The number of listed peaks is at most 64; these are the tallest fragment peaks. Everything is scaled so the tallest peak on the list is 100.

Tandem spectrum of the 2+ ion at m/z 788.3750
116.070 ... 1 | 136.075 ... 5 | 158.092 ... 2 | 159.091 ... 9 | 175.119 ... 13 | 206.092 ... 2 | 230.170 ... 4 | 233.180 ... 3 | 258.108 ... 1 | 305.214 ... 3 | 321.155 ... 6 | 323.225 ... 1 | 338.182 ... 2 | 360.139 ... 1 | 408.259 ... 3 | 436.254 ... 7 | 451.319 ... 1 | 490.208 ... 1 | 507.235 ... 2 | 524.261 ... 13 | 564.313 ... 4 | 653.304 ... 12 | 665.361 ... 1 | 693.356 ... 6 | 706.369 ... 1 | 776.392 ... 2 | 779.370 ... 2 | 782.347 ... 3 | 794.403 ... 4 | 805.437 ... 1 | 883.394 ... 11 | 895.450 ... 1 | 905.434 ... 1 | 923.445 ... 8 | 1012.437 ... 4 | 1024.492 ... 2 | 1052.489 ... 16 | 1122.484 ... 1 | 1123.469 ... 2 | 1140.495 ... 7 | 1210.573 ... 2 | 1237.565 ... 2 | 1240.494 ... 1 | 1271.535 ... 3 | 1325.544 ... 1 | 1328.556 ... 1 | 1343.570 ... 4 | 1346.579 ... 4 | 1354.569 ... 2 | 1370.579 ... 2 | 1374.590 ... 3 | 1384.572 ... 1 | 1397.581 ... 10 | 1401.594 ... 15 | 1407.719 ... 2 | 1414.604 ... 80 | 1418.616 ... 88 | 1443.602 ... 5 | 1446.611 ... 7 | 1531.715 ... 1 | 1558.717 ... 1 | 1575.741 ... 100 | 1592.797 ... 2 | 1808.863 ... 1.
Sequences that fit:
* [TMTpro]-MQETEEWYR - 99%
Modifications: a TMTpro tag on the N-terminus; Elemental formula: C63[13C]7H103N15[15N]2O22S; Calculated mass: 1574.7360 Da; Intensity explained: 50%; Bonds covered: 8 of 8; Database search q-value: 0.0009; Protein match: Glial fibrillary acidic protein (Gfap, P47819); Protein positions: 248-256; Protein's organism: Rattus norvegicus; Precursor neutral mass: 1574.735 Da; Order taken from the database: none
Fragment ions:
136.075 → Imm-Y
158.092 → y1-NH3
159.091 → Imm-W
175.119 → y1
305.214 → whole tag
321.155 → y2-NH3
338.182 → y2
360.139 → int ETE
408.259 → a1
436.254 → b1
507.235 → y3-NH3
524.261 → y3
564.313 → b2
653.304 → y4
665.361 → a3
693.356 → b3
776.392 → b4-H2O
779.370 → prec-H2O^2+
782.347 → y5
794.403 → b4
883.394 → y6
895.450 → a5
905.434 → b5-H2O
923.445 → b5
1012.437 → y7
1024.492 → a6
1052.489 → b6
1122.484 → y8-H2O
1123.469 → y8-NH3
1140.495 → y8
1575.741 → prec

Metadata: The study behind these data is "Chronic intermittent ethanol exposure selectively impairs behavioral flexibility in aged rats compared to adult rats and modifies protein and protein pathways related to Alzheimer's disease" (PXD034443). The analysed material came from Rattus norvegicus. Sample conditions: material: hippocampus; time: aged (70 weeks old at start); tmt mix: ethanol gavage and water gavage rats; fraction: 14. The digestion used trypsin. The peptides were measured on Q Exactive HF.